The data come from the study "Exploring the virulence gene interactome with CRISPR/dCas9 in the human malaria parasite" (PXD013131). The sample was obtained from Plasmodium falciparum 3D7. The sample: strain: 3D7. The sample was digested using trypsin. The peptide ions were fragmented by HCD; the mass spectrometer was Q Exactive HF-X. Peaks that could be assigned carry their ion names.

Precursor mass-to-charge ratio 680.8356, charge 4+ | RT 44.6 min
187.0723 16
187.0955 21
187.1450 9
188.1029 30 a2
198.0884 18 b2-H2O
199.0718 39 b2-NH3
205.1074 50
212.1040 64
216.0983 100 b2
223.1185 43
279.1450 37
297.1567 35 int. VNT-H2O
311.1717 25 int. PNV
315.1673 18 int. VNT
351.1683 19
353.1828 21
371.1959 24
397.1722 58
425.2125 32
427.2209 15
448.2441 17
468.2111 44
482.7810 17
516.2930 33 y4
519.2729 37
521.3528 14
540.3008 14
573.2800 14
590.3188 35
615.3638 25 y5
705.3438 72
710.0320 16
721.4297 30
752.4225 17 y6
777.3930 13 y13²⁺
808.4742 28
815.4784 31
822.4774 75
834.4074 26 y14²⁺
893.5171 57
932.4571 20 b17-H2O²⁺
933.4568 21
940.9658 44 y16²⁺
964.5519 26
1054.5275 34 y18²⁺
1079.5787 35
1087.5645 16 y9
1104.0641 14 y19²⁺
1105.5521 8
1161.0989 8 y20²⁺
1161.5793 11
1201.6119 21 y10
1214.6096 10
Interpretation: NTSPNVNINVNTNHNTFSHVNINR
Estimated confidence: very strong, 99%
Precursor error: -1.5 ppm; Backbone bonds with an ion: 12 of 23; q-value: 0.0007; Source protein: Mago-binding protein, putative (PF3D7_1209000, Q8I5V8); Position in protein: 98-121; Organism: Plasmodium falciparum; Stretches of unproven order: N1-T2, S3-P4, N7-I8, N9-V10, T12-H14, T16-S18, N21-R24